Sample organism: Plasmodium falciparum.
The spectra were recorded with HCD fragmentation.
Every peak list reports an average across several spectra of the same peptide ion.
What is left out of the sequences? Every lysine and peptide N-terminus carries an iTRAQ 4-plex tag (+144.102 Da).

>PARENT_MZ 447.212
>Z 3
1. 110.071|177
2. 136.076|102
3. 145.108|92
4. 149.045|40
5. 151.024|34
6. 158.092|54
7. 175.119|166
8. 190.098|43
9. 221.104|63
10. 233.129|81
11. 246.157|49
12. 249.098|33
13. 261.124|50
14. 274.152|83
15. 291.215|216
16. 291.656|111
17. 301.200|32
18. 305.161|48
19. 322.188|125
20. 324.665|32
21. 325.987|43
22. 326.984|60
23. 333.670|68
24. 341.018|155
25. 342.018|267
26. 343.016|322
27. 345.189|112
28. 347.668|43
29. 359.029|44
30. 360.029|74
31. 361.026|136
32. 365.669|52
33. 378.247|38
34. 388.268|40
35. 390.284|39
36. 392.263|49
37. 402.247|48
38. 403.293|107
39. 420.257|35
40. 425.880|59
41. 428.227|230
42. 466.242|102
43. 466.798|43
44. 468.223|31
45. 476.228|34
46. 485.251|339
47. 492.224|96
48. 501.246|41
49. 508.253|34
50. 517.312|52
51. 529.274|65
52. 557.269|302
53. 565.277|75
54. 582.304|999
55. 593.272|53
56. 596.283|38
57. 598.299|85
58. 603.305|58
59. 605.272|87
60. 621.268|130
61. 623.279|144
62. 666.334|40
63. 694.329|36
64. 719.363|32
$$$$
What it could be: {"EAM[Oxidation]EHPYFR": "99%"}
Mods: oxidation on M3
Molecular formula: C57[13C]3H86N15[15N]O17S
Calculated mass: 1338.6149 Da
Matched intensity: 55%
Peak identities:
| m/z | ion |
|---|---|
| 110.07 | imm H |
| 136.08 | imm Y |
| 145.11 | whole tag |
| 158.09 | y1-17 |
| 175.12 | y1 |
| 233.13 | internal PY-28 |
| 246.16 | a1 |
| 261.12 | internal PY |
| 274.15 | b1 |
| 291.66 | y4^2 |
| 305.16 | y2-17 |
| 322.19 | y2 |
| 345.19 | b2 |
| 425.88 | p-64^3 |
| 428.23 | b3-64 |
| 468.22 | y3-17 |
| 485.25 | y3 |
| 492.22 | b3 |
| 557.27 | b4-64 |
| 565.28 | y4-17 |
| 582.30 | y4 |
| 593.27 | a4 |
| 621.27 | b4 |
| 694.33 | b5-64 |
| 719.36 | y5 |